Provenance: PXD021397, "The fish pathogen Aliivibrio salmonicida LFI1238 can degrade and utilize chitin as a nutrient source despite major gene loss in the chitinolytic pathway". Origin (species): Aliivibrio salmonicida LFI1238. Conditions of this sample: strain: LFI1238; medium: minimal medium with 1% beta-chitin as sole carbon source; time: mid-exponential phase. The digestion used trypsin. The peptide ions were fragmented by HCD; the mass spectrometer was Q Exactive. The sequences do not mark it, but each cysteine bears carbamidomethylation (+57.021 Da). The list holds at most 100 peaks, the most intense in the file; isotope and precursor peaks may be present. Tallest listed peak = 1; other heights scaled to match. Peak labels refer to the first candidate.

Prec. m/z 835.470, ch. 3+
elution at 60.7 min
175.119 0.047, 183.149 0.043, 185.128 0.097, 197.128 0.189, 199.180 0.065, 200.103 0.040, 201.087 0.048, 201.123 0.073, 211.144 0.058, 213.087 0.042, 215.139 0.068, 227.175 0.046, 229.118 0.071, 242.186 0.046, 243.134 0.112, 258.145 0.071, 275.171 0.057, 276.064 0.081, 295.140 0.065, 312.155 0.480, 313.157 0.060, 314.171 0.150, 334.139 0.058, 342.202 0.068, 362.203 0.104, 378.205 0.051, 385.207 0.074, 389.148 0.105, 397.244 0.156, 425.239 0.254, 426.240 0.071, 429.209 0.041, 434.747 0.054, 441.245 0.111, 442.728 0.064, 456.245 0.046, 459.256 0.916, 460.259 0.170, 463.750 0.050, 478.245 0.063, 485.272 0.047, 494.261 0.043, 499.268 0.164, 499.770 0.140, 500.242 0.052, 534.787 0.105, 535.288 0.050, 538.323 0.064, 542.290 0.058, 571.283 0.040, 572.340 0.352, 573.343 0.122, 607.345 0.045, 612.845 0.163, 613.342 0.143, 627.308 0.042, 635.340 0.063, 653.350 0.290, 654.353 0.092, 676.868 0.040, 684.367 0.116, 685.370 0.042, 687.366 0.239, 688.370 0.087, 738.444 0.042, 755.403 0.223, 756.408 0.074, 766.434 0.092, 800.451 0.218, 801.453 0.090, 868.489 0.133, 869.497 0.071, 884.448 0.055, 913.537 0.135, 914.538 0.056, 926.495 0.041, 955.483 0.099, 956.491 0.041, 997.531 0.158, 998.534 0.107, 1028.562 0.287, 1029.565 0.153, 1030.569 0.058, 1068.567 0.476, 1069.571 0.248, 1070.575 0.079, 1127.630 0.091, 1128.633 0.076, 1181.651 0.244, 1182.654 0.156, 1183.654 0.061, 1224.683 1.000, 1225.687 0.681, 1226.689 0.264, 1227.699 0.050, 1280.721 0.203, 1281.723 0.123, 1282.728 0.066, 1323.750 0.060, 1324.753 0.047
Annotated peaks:
- y2 +QK, 275.171
- y3 +S, 362.203
- y4 +P, 459.256
- y5 +L, 572.340
- y6 +D, 687.366
- y7 +I, 800.451
- y8 +I, 913.537
- y9 +D, 1028.562
- y10 +V, 1127.630
- y11 +P, 1224.683
- y11++, 612.845
- y12 +V, 1323.750
- b2 +LK, 242.186
- b6, 542.290
- b8 +AA, 684.367
- b9 +A, 755.403
- b9++, 378.205
- b10 +L, 868.489
- b10++, 434.747
- b11 +E, 997.531
- b11++, 499.268
- b12 +A, 1068.567
- b12++, 534.787
- b13 +L, 1181.651
- b14 +V, 1280.721
- y2-NH3, 258.145
- y4-H2O, 441.245
- internal-LP-CO, 183.149
- internal-AL, 185.128
- internal-VP, 197.128
- internal-II-CO, 199.180
- internal-GAA, 200.103
- internal-EA, 201.087
- internal-DI-CO, 201.123
- internal-LP, 211.144
- internal-LE-CO, 215.139
- internal-II, 227.175
- internal-DI, 229.118
- internal-LE, 243.134
- internal-PVD, 312.155
- internal-ALE, 314.171
- internal-DII, 342.202
- internal-AALE, 385.207
- internal-PVDI, 425.239
- internal-PVDII, 538.323
- internal-PVDIID, 653.350
- internal-PVD isotope, 313.157
- internal-PVDI isotope, 426.240
- y4 isotope, 460.259
- b11++ isotope, 499.770
- b12++ isotope, 535.288
- y5 isotope, 573.343
- y11++ isotope, 613.342
- internal-PVDIID isotope, 654.353
- b8 isotope, 685.370
- y6 isotope, 688.370
- b9 isotope, 756.408
- y7 isotope, 801.453
- b10 isotope, 869.497
- y8 isotope, 914.538
- b11 isotope, 998.534
- y9 isotope, 1029.565
- y9 2nd isotope, 1030.569
- b12 isotope, 1069.571
- b12 2nd isotope, 1070.575
- y10 isotope, 1128.633
- b13 isotope, 1182.654
- b13 2nd isotope, 1183.654
- y11 isotope, 1225.687
- y11 2nd isotope, 1226.689
- y11 3rd isotope, 1227.699
- b14 isotope, 1281.723
- b14 2nd isotope, 1282.728
- y12 isotope, 1324.753
Match: LKGDGAAAALEALVPVDIIDLPSQK - 0.99
Formula: C112H190N28O36
Explained intensity: 88%
Backbone bonds with an ion: 18 of 24
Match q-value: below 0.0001
Taxon: Aliivibrio salmonicida
Measured neutral mass: 2503.388 Da